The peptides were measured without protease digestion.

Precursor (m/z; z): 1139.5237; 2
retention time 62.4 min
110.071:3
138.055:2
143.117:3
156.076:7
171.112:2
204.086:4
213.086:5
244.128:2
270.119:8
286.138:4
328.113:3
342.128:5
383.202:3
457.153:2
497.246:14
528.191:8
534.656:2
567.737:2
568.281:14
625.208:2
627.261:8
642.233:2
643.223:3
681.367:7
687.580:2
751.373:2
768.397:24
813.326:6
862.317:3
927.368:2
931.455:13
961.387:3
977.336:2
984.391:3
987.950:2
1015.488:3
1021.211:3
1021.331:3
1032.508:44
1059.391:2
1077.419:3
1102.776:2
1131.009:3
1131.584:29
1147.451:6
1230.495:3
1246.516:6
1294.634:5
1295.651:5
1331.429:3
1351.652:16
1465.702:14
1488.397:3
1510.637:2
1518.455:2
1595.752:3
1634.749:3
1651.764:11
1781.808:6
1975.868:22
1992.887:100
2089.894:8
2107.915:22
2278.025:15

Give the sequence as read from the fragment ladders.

The precursor at m/z 1139.5237, charge 2+, has a neutral mass of 2277.033 Da.

Beginning at water plus a proton (19.018), read the y ions from the C-terminus:
y1 156.076: +137.058 = H
y2 270.119: +114.043 = N
y3 383.202: +113.083 = L/I
y4 497.246: +114.044 = N
y5 568.281: +71.035 = A
y6 681.367: +113.086 = L/I
y7 768.397: +87.030 = S
y8 931.455: +163.058 = Y
y9 1032.508: +101.053 = T
y10 1131.584: +99.076 = V
y11 1294.634: +163.050 = Y
y12 1351.652: +57.018 = G
y13 1465.702: +114.050 = N
y 1651.764: +186.062 = perhaps W, or A + D, or E + G (order unknown)
y 1992.887: +341.123 = a gap, not read here
y 2107.915: +115.028 = D
Gap from the last y ion to MH+: 170.13 = perhaps A + V, or G + L/I (order unknown)

Starting from a proton (1.007), the b series reads from the N-terminus:
b2 171.112: +170.105 = perhaps A + V, or G + L/I (order unknown)
b3 286.138: +115.026 = D
b 627.261: +341.123 = a gap, not read here
b 813.326: +186.065 = perhaps W, or A + D, or E + G (order unknown)
b 927.368: +114.042 = N
b 984.391: +57.023 = G
b 1147.451: +163.060 = Y
b 1246.516: +99.065 = V
b 1510.637: +264.121 = perhaps T + Y (order unknown)

From these steps alone: (170.105 Da)D(341.123 Da)(186.065 Da)NGYVTYSLANLNH. Each L may be isoleucine.

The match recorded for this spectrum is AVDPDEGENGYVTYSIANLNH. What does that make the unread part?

170.105: AV, 170.106 by calculation
341.123: PDE, 341.122 by calculation
186.065: GE, 186.064 by calculation
Whole peptide: calculated 2277.019 Da, measured 2277.033.

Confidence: high, 99%
Peak assignments:
* 1992.887 = y18+
* 1032.508 = y9+
* 1131.584 = y10+
* 768.397 = y7+
* 1975.868 = y18-NH3+
* 2107.915 = y19+
* 1351.652 = y12+
* 2278.025 = precursor+
* 568.281 = y5+
* 497.246 = y4+
* 1465.702 = y13+
* 931.455 = y8+
* 1651.764 = y15+
* 270.119 = y2+
* 528.191 = internal PDEGE
* 627.261 = b6+
* 2089.894 = y19-H2O+
* 681.367 = y6+
* 156.076 = y1+
* 1147.451 = b11+
* 813.326 = b8+
* 1246.516 = b12+
* 342.128 = internal PDE
* 1294.634 = y11+
* 213.086 = internal DP
* 286.138 = b3+
* 143.117 = a2+
* 1634.749 = y15-NH3+
* 1015.488 = y9-NH3+
* 110.071 = H immonium
* 1131.009 = precursor-NH3++
* 383.202 = y3+
* 328.113 = internal DPD
* 984.391 = b10+
* 1510.637 = b14+
* 642.233 = internal PDEGEN
* 987.950 = y18-H2O++
* 927.368 = b9+
* 751.373 = y7-NH3+
* 457.153 = internal DPDE
* 171.112 = b2+